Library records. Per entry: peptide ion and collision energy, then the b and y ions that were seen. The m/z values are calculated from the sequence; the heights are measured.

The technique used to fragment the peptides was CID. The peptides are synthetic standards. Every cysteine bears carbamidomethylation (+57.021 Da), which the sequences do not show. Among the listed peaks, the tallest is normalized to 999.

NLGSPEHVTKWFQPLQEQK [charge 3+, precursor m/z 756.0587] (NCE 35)
285.156 | 204 b3 / 372.188 | 37 b4 / 532.273 | 19 y4
602.311 | 37 y9++ / 625.320 | 37 b11++ / 645.357 | 37 y5
666.359 | 55 y10++ / 698.854 | 74 b12++ / 716.883 | 55 y11++
735.342 | 111 b7 / 742.409 | 204 y6 / 766.417 | 37 y12++
811.410 | 19 b14++ / 834.410 | 55 b8 / 867.952 | 37 b15++
870.468 | 74 y7 / 899.468 | 37 y14++ / 931.981 | 19 b16++
935.458 | 37 b9 / 947.994 | 444 y15++ / 991.510 | 999 y16++
996.502 | 92 b17++ / 1017.536 | 55 y8 / 1020.021 | 500 y17++
1060.532 | 55 b18++ / 1063.553 | 19 b10 / 1203.616 | 37 y9

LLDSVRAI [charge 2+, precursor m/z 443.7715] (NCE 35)
203.139 | 20 y2 / 227.175 | 340 b2 / 342.202 | 100 b3
342.706 | 20 b6++ / 359.240 | 70 y3 / 378.224 | 60 b7++
387.229 | 50 y7++ / 429.234 | 50 b4 / 458.309 | 60 y4
528.303 | 20 b5 / 545.341 | 120 y5 / 660.367 | 999 y6
684.404 | 30 b6 / 755.441 | 60 b7 / 773.452 | 40 y7

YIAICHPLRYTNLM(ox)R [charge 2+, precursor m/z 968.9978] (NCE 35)
322.154 | 71 y2 / 348.192 | 214 b3 / 435.238 | 71 y3
461.276 | 143 b4 / 485.250 | 214 y7++ / 549.281 | 143 y4
621.307 | 71 b5 / 650.329 | 214 y5 / 658.848 | 285 y10++
738.864 | 285 y11++ / 751.882 | 357 b12++ / 758.365 | 999 b6
795.406 | 285 y12++ / 808.424 | 928 b13++ / 813.392 | 214 y6
830.924 | 143 y13++ / 855.418 | 143 b7 / 881.942 | 714 b14++
1082.578 | 71 y8 / 1124.603 | 357 b9 / 1179.630 | 285 y9
1287.667 | 214 b10 / 1316.689 | 71 y10 / 1388.714 | 285 b11
1502.757 | 285 b12 / 1615.841 | 214 b13 / 1762.877 | 500 b14

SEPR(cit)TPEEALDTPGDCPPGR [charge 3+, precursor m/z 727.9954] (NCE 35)
217.082 | 20 b2 / 232.140 | 20 y2 / 286.637 | 20 b5++
293.642 | 10 y5++ / 314.135 | 20 b3 / 329.193 | 60 y3
379.666 | 10 y7++ / 399.685 | 10 b7++ / 426.246 | 549 y4
428.193 | 879 y8++ / 464.206 | 40 b8++ / 471.220 | 100 b4
478.716 | 250 y9++ / 499.725 | 120 b9++ / 536.230 | 80 y10++
556.267 | 340 b10++ / 572.267 | 280 b5 / 586.277 | 160 y5
592.772 | 160 y11++ / 613.780 | 100 b11++ / 628.290 | 50 y12++
664.304 | 969 b12++ / 669.320 | 30 b6 / 692.812 | 160 y13++
701.304 | 180 y6 / 712.831 | 180 b13++ / 757.333 | 20 y14++
758.325 | 110 y7 / 798.363 | 80 b7 / 798.855 | 50 b15++
805.859 | 370 y15++ / 855.378 | 999 y8 / 856.383 | 250 y16++
878.870 | 380 b16++ / 927.405 | 80 b8 / 934.926 | 40 y17++
956.425 | 340 y9 / 983.452 | 130 y18++ / 998.443 | 140 b9
1004.434 | 40 b19++ / 1071.452 | 110 y10 / 1111.527 | 130 b10
1184.536 | 20 y11 / 1226.554 | 150 b11 / 1327.601 | 280 b12

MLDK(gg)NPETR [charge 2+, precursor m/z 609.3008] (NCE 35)
175.119 | 40 y1 / 245.132 | 90 b2 / 251.635 | 10 y4++
276.167 | 240 y2 / 301.652 | 10 b4++ / 358.673 | 80 b5++
360.159 | 90 b3 / 405.209 | 70 y3 / 407.200 | 20 b6++
429.725 | 140 y6++ / 471.721 | 30 b7++ / 487.239 | 420 y7++
502.262 | 999 y4 / 522.245 | 30 b8++ / 543.781 | 230 y8++
602.297 | 300 b4 / 616.305 | 350 y5 / 716.340 | 440 b5
813.392 | 40 b6 / 858.443 | 230 y6 / 942.435 | 150 b7
973.470 | 370 y7 / 1043.483 | 60 b8 / 1086.554 | 20 y8

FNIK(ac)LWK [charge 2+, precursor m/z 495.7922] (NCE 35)
147.113 | 90 y1 / 262.119 | 849 b2 / 273.158 | 10 b4++
308.694 | 10 y4++ / 333.192 | 350 y2 / 365.237 | 110 y5++
375.203 | 200 b3 / 422.258 | 150 y6++ / 446.276 | 480 y3
545.308 | 130 b4 / 616.382 | 999 y4 / 658.392 | 100 b5
729.466 | 919 y5 / 843.509 | 330 y6 / 844.472 | 370 b6

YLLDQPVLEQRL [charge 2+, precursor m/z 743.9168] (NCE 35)
277.155 | 70 b2 / 288.203 | 30 y2 / 390.239 | 40 b3
416.262 | 90 y3 / 491.788 | 30 y8++ / 505.266 | 90 b4
545.304 | 180 y4 / 605.843 | 130 y10++ / 633.324 | 180 b5
658.388 | 200 y5 / 662.385 | 30 y11++ / 678.370 | 999 b11++
757.457 | 20 y6 / 829.445 | 100 b7 / 854.509 | 589 y7
942.529 | 100 b8 / 982.568 | 150 y8 / 1071.572 | 60 b9
1097.595 | 160 y9 / 1199.631 | 30 b10 / 1210.679 | 100 y10

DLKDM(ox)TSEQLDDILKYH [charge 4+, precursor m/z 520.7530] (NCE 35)
156.077 | 73 y1 / 229.118 | 122 b2 / 310.141 | 24 b5++
337.205 | 49 y5++ / 360.665 | 73 b6++ / 382.205 | 122 y9+++
404.181 | 73 b7++ / 425.219 | 73 y10+++ / 447.235 | 24 y3
452.232 | 146 y7++ / 454.230 | 171 y11+++ / 468.703 | 146 b8++
472.240 | 49 b4 / 487.912 | 97 y12+++ / 508.774 | 390 y8++
532.732 | 49 b9++ / 560.319 | 73 y4 / 572.803 | 779 y9++
575.266 | 49 y14+++ / 589.274 | 49 b10++ / 617.965 | 804 y15+++
619.276 | 146 b5 / 637.325 | 999 y10++ / 646.787 | 49 b11++
655.659 | 24 y16+++ / 680.841 | 219 y11++ / 704.301 | 73 b12++
720.323 | 49 b6 / 731.365 | 219 y12++ / 807.355 | 24 b7

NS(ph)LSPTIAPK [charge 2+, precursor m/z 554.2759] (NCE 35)
244.166 | 220 y2 / 282.049 | 130 b2 / 315.203 | 450 y3
357.213 | 20 y7++ / 395.133 | 70 b3 / 413.755 | 50 y8++
428.287 | 40 y4 / 482.165 | 210 b4 / 497.254 | 140 y9++
529.334 | 80 y5 / 626.387 | 999 y6 / 680.265 | 60 b6
713.419 | 799 y7 / 793.349 | 110 b7 / 826.503 | 380 y8
864.386 | 80 b8 / 961.439 | 30 b9 / 993.502 | 60 y9

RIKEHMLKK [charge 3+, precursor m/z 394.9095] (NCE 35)
147.113 | 125 y1 / 328.699 | 125 y5++ / 332.698 | 562 b5++
388.292 | 624 y3 / 454.760 | 687 b7++ / 457.268 | 250 y7++
518.808 | 999 b8++ / 519.332 | 937 y4 / 527.330 | 62 b4
908.513 | 62 b7

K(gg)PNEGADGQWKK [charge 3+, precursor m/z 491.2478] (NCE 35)
147.113 | 50 y1 / 275.208 | 70 y2 / 292.145 | 20 b4++
295.176 | 20 y4++ / 320.656 | 40 b5++ / 323.687 | 999 y5++
340.198 | 120 b2 / 356.175 | 30 b6++ / 381.201 | 240 y6++
413.688 | 210 b7++ / 416.719 | 80 y7++ / 442.199 | 120 b8++
445.230 | 420 y8++ / 461.287 | 240 y3 / 506.228 | 30 b9++
509.751 | 50 y9++ / 566.773 | 170 y10++ / 583.283 | 220 b4
589.346 | 50 y4 / 599.268 | 60 b10++ / 615.299 | 539 y11++
640.305 | 150 b5 / 646.367 | 220 y5 / 663.315 | 130 b11++
711.342 | 140 b6 / 761.394 | 220 y6 / 826.369 | 280 b7
832.431 | 40 y7 / 883.390 | 10 b8 / 889.453 | 50 y8
1011.449 | 30 b9 / 1197.528 | 50 b10